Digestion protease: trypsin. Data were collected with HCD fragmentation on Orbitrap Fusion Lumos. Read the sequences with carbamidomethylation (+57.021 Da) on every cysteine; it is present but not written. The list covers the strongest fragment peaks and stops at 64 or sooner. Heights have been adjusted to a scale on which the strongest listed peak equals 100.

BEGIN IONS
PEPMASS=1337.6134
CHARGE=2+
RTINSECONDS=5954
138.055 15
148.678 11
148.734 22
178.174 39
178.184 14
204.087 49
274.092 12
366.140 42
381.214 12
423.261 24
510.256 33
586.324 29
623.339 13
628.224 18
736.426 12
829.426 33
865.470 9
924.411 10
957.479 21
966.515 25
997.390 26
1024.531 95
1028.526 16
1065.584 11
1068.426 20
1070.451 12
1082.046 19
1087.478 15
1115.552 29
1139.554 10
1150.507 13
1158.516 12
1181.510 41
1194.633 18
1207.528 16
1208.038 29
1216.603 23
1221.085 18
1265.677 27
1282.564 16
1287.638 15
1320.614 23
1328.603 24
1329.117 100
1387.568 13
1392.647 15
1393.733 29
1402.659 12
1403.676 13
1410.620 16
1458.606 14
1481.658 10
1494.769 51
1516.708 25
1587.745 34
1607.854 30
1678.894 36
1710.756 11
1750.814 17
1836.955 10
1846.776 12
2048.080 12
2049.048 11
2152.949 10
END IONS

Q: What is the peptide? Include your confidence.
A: IFNFGTDEYANDATSAQGWYYLK - 0.99

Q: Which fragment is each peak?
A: 423.261 (y3), 586.324 (y4), 829.426 (y6), 957.479 (y7), 1028.526 (y8), 1115.552 (y9), 1216.603 (y10), 1287.638 (y11), 1402.659 (y12), 1516.708 (y13), 1587.745 (y14), 1750.814 (y15), 2152.949 (y19), 1150.507 (y20 2+), 1207.528 (y21 2+), 924.411 (b8), 1087.478 (b9), 1158.516 (b10), 1387.568 (b12), 1458.606 (b13), 1070.451 (b9-NH3), 1328.603 (p-H2O 2+), 1329.117 (p-NH3 2+), 1208.038 (y21 2+ isotope)
Further peaks fit a co-eluting peptide: AYYDDPNGTALTQAEVTELIEYAK (2+, m/z 1338.15): 381.214 (y3), 510.256 (y4), 623.339 (y5), 628.224 (b5), 736.426 (y6), 865.470 (y7), 966.515 (y8), 997.390 (b9), 1065.584 (y9), 1068.426 (b10), 1181.510 (b11), 1194.633 (y10), 1282.564 (b12), 1410.620 (b13), 1481.658 (b14), 1494.769 (y13), 1607.854 (y14), 1678.894 (y15), 1836.955 (y17)